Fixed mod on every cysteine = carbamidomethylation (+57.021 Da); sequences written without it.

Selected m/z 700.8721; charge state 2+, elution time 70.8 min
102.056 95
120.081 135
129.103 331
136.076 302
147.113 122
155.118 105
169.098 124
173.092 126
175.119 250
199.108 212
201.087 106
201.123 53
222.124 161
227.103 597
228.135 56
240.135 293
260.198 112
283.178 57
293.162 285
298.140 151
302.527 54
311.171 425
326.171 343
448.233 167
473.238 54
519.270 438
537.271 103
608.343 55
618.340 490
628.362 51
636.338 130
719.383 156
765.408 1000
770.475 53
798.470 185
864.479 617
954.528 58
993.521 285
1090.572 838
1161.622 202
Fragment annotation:
mz,ion
175.119,y(1)
448.233,y(4)
519.270,y(5)
618.340,y(6)
765.408,y(7)
864.479,y(8)
993.521,y(9)
1090.572,y(10)
1161.622,y(11)
240.135,b(2)
311.171,b(3)
537.271,b(5)
636.338,b(6)
222.124,b(2)-H2O
293.162,b(3)-H2O
283.178,a(3)
608.343,a(6)
169.098,int(AP)
199.108,int(PE-CO)
227.103,int(PE)
298.140,int(APE)
326.171,int(PEV)
473.238,int(PEVF)
102.056,immonium E
120.081,immonium F
Match: [Gln->pyro-Glu]-QKAPEVFVAMAAR
Confidence in the match: firm, 99%
Not ruled out: none found
Modifications: cyclisation to pyroglutamate on the N-terminus | Formula: C63H101N17O17S | Theoretical neutral mass: 1399.7282 Da | Mass error: +1.0 ppm | Intensity explained: 80% | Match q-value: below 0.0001 | Stretches of unproven order: Q1-K2, M10-A12

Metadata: The sample under study is from Microbacterium sp. The sample: strain: HG3. enzyme=trypsin. Recorded on Q Exactive HF.